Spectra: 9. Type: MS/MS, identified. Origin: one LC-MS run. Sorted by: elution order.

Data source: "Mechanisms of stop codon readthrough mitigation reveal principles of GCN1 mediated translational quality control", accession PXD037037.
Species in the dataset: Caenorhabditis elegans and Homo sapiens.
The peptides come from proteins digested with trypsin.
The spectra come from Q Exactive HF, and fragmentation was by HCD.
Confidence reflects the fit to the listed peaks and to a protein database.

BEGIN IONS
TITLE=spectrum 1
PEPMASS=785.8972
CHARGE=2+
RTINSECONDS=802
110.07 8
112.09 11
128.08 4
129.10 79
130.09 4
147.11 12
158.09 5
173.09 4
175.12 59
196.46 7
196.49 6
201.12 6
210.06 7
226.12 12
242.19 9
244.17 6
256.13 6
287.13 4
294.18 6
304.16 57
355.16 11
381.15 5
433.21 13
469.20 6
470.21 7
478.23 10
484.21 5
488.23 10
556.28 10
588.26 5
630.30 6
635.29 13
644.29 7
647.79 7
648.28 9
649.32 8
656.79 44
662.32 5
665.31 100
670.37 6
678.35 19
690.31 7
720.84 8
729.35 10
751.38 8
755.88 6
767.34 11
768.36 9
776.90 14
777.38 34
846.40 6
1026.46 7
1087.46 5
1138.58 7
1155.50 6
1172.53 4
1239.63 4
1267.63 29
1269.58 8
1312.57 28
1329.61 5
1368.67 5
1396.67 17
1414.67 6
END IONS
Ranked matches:
* LKPQEERQEEER - 0.99
Calculated monoisotopic mass: 1569.7747 Da; Cleavages seen: 8 of 11
Assigned peaks: 175.12 = y1, 304.16 = y2, 433.21 = y3, 690.31 = y5, 846.40 = y6, 488.23 = y7 2+, 1329.61 = y10, 665.31 = y10 2+, 729.35 = y11 2+, 242.19 = b2, 1138.58 = b9, 1267.63 = b10, 1396.67 = b11, 158.09 = y1-NH3, 287.13 = y2-NH3, 1087.46 = y8-NH3, 1312.57 = y10-NH3, 656.79 = y10-NH3 2+, 720.84 = y11-NH3 2+, 1239.63 = a10, 1368.67 = a11, 776.90 = parent-H2O 2+, 777.38 = parent-NH3 2+, 226.12 = int. PQ, 355.16 = int. PQE, 484.21 = int. PQEE, 768.36 = int. PQEERQ, 112.09 = Imm-R-NH3

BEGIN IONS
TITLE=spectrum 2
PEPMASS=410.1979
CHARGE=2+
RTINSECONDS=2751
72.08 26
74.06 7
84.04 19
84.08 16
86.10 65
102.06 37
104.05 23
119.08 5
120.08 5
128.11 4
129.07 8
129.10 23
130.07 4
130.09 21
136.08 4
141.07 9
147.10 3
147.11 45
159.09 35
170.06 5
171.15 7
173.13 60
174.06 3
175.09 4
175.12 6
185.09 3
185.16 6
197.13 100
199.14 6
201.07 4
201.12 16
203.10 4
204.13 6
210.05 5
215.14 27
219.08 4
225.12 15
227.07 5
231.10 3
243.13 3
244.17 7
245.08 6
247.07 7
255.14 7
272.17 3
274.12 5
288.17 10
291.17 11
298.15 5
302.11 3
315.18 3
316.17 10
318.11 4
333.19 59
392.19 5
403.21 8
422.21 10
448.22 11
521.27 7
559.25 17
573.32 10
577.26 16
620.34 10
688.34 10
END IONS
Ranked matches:
* MDAVMPR - 0.90
Calculated monoisotopic mass: 818.3779 Da; Cleavages seen: 6 of 6
Assigned peaks: 175.12 = y1, 272.17 = y2, 403.21 = y3, 573.32 = y5, 688.34 = y6, 247.07 = b2, 318.11 = b3, 255.14 = y2-NH3, 243.13 = y4-NH3 2+, 219.08 = a2, 72.08 = Imm-V, 104.05 = Imm-M

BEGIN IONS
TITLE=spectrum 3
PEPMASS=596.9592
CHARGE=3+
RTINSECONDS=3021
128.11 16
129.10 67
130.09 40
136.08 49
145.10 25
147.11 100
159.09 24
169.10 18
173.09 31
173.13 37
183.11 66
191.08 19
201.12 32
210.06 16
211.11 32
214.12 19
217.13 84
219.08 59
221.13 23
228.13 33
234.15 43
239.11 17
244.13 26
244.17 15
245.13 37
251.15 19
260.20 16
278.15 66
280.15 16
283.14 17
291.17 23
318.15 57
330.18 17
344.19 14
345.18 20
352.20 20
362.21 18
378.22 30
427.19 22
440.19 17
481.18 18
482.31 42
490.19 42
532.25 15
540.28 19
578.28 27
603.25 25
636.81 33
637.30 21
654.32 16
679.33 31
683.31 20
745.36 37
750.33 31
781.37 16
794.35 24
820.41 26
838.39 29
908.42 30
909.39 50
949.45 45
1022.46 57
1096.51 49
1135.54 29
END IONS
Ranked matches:
* LNSTTHLIDDTSEQSK - 0.99
Calculated monoisotopic mass: 1787.8537 Da; Cleavages seen: 12 of 15
Assigned peaks: 147.11 = y1, 234.15 = y2, 362.21 = y3, 578.28 = y5, 679.33 = y6, 794.35 = y7, 909.39 = y8, 1022.46 = y9, 1135.54 = y10, 636.81 = y11 2+, 781.37 = y14 2+, 838.39 = y15 2+, 228.13 = b2, 654.32 = b6, 129.10 = y1-H2O, 130.09 = y1-NH3, 344.19 = y3-H2O, 345.18 = y3-NH3, 173.09 = y3-NH3 2+, 211.11 = b2-NH3, 637.30 = b6-NH3, 352.20 = int. THL

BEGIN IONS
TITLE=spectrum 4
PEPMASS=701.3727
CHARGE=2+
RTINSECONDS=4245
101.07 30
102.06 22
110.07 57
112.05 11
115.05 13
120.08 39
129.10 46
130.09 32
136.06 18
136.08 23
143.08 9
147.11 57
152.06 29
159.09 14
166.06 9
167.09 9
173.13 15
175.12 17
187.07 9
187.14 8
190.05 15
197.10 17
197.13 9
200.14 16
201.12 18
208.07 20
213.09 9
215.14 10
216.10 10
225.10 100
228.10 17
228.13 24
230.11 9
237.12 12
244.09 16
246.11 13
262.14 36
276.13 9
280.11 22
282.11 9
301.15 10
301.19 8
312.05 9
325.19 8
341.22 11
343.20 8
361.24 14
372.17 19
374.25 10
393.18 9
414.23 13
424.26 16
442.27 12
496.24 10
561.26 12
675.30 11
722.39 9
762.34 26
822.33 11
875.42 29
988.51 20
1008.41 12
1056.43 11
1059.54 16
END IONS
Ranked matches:
* LTQALLSNPSDSR - 0.99
Calculated monoisotopic mass: 1400.7260 Da; Cleavages seen: 8 of 12
Assigned peaks: 175.12 = y1, 561.26 = y5, 675.30 = y6, 762.34 = y7, 875.42 = y8, 988.51 = y9, 1059.54 = y10, 215.14 = b2, 343.20 = b3, 414.23 = b4, 197.13 = b2-H2O, 325.19 = b3-H2O, 187.14 = a2, 101.07 = Imm-Q

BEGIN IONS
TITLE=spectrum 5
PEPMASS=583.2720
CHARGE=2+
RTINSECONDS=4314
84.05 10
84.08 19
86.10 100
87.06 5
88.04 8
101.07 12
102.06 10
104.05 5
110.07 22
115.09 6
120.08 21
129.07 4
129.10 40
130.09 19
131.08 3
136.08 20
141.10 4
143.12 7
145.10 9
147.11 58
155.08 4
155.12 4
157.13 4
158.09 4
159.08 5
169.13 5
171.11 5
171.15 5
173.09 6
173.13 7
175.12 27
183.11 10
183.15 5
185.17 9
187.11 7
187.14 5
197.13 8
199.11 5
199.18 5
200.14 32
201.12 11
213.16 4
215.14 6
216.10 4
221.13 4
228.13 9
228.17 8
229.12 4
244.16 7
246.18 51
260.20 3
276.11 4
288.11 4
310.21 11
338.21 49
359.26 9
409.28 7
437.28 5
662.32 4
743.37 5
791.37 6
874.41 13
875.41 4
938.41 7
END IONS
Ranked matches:
* NLM(ox)EEQVMR - 0.98
Calculated monoisotopic mass: 1164.5267 Da; Cleavages seen: 4 of 8
Assigned peaks: 175.12 = y1, 662.32 = y5, 791.37 = y6, 938.41 = y7, 228.13 = b2, 158.09 = y1-NH3, 874.41 = y7-CH4SO, 87.06 = a1, 200.14 = a2, 84.05 = Imm-E-H2O, 86.10 = Imm-L/I, 101.07 = Imm-Q, 102.06 = Imm-E, 104.05 = Imm-M

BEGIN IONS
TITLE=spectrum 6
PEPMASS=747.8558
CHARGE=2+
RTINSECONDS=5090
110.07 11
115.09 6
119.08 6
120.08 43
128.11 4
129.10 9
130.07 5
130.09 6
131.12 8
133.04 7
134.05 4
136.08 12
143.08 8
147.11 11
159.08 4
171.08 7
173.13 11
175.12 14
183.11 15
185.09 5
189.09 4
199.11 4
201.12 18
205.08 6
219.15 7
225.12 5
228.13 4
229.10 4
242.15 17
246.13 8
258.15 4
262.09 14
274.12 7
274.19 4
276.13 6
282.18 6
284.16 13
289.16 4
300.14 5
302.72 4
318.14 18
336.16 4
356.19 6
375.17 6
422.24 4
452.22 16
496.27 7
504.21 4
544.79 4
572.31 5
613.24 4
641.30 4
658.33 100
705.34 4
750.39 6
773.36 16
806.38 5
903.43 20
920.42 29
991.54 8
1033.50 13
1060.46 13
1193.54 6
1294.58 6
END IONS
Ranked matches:
* VTTC(cam)LFDPNGTGGR - 0.99
Calculated monoisotopic mass: 1493.6933 Da; Cleavages seen: 8 of 13
Assigned peaks: 175.12 = y1, 289.16 = y3, 658.33 = y7, 773.36 = y8, 920.42 = y9, 1033.50 = y10, 1193.54 = y11, 1294.58 = y12, 201.12 = b2, 641.30 = y7-NH3, 183.11 = b2-H2O, 284.16 = b3-H2O, 173.13 = a2, 159.08 = int. GT, 246.13 = int. C(cam)L-CO, 262.09 = int. TC(cam), 274.12 = int. C(cam)L, 375.17 = int. TC(cam)L, 120.08 = Imm-F, 133.04 = Imm-C(cam)

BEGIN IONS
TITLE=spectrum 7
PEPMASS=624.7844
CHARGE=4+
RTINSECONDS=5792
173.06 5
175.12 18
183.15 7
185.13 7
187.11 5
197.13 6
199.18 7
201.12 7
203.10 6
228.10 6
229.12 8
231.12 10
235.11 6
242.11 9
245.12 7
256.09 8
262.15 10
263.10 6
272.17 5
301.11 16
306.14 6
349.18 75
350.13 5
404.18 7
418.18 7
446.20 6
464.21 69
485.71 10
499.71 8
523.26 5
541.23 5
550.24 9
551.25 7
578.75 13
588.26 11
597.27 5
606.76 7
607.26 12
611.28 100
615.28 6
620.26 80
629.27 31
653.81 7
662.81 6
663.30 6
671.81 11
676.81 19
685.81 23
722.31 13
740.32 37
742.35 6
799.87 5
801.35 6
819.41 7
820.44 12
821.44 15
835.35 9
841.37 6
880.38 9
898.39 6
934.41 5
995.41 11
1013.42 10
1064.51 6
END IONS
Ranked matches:
* GDQLHM(ox)HYTGTLLDGTEFDSSR - 0.99
Calculated monoisotopic mass: 2495.1023 Da; Cleavages seen: 18 of 21
Assigned peaks: 175.12 = y1, 262.15 = y2, 349.18 = y3, 464.21 = y4, 611.28 = y5, 306.14 = y5 2+, 740.32 = y6, 841.37 = y7, 898.39 = y8, 1013.42 = y9, 173.06 = b2, 301.11 = b3, 551.25 = b5, 835.35 = b7, 418.18 = b7 2+, 499.71 = b8 2+, 550.24 = b9 2+, 578.75 = b10 2+, 629.27 = b11 2+, 685.81 = b12 2+, 742.35 = b13 2+, 799.87 = b14 2+, 245.12 = y2-NH3, 446.20 = y4-H2O, 722.31 = y6-H2O, 880.38 = y8-H2O, 995.41 = y9-H2O, 541.23 = b9-H2O 2+, 620.26 = b11-H2O 2+, 676.81 = b12-H2O 2+, 934.41 = b17-H2O 2+, 523.26 = a5, 201.12 = int. LD-CO, 229.12 = int. LD, 235.11 = int. FD-CO, 263.10 = int. FD, 350.13 = int. FDS

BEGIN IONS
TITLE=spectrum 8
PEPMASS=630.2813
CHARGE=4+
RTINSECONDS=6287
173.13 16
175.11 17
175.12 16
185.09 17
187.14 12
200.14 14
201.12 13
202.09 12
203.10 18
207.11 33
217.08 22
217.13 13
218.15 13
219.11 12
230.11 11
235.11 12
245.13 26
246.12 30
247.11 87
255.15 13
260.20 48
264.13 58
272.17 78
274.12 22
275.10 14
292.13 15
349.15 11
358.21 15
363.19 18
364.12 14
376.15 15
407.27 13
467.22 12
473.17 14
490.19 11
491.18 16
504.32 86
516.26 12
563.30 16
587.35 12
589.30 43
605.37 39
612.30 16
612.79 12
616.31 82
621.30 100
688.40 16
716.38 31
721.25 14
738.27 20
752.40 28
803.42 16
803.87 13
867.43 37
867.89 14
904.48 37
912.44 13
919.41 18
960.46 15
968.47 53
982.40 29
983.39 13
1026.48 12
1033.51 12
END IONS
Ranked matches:
* TTEEADHQMEDPFRDPFAEPR - 0.90
Calculated monoisotopic mass: 2517.0867 Da; Cleavages seen: 7 of 20
Assigned peaks: 175.12 = y1, 272.17 = y2, 716.38 = y6, 616.31 = y10 2+, 803.87 = y13 2+, 867.89 = y14 2+, 203.10 = b2, 255.15 = y2-NH3, 185.09 = b2-H2O, 175.11 = a2

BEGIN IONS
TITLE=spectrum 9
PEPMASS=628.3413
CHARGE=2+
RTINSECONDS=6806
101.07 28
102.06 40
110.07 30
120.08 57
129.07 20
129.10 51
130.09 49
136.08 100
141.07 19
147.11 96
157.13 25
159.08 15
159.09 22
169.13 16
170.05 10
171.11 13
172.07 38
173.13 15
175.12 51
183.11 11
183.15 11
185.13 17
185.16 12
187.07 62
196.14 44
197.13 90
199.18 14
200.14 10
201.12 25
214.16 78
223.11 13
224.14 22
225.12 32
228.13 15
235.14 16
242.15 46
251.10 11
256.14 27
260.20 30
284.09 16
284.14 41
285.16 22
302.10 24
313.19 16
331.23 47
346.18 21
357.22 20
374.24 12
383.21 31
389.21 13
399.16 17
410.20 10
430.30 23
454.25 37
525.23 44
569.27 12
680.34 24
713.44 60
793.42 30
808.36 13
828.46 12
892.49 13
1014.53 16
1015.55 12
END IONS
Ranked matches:
* LSYVILNYDR - 0.90
* LSYVIINYDR - 0.10
The I/L forms fit the peaks equally well.
Calculated monoisotopic mass: 1254.6608 Da; Cleavages seen: 5 of 9
Assigned peaks, assuming the first: 175.12 = y1, 680.34 = y5, 793.42 = y6, 892.49 = y7, 201.12 = b2, 183.11 = b2-H2O, 346.18 = b3-H2O, 173.13 = a2, 136.08 = Imm-Y